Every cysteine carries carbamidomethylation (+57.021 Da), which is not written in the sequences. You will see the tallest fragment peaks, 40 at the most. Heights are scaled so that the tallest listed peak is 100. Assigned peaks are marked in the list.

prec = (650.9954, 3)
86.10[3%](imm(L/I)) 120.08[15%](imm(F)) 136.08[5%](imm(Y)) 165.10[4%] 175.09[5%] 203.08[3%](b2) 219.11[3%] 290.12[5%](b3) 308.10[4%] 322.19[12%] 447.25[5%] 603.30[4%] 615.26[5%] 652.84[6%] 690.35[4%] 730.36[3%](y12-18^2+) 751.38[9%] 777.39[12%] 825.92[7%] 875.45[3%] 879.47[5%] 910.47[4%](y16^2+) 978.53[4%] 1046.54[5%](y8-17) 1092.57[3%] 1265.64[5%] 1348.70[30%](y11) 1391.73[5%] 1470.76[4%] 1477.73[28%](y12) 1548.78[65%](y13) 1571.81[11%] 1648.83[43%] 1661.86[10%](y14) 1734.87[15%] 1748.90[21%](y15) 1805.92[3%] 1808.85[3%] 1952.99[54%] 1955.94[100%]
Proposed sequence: MASLAEGEVPVFYRPER (strong, 90%)
Modified residues: none
Calculated monoisotopic mass: 1949.9669 Da
Precursor error: -1.3 ppm
Cleavages seen: 6 of 16
Measured neutral mass: 1949.964 Da
Order not shown by the fragments: G7-R17

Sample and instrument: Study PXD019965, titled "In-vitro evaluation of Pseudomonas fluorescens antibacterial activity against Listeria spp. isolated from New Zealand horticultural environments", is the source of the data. The analysed material came from Pseudomonas fluorescens. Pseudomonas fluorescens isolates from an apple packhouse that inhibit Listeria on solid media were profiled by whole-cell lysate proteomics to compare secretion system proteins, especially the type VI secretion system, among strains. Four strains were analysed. Experimental condition: material: cells; medium: BHI broth; time: 24 h growth; extract: whole-cell lysate, tryptic digest. The peptides result from digestion with trypsin. Mass spectrometer used: TripleTOF 6600.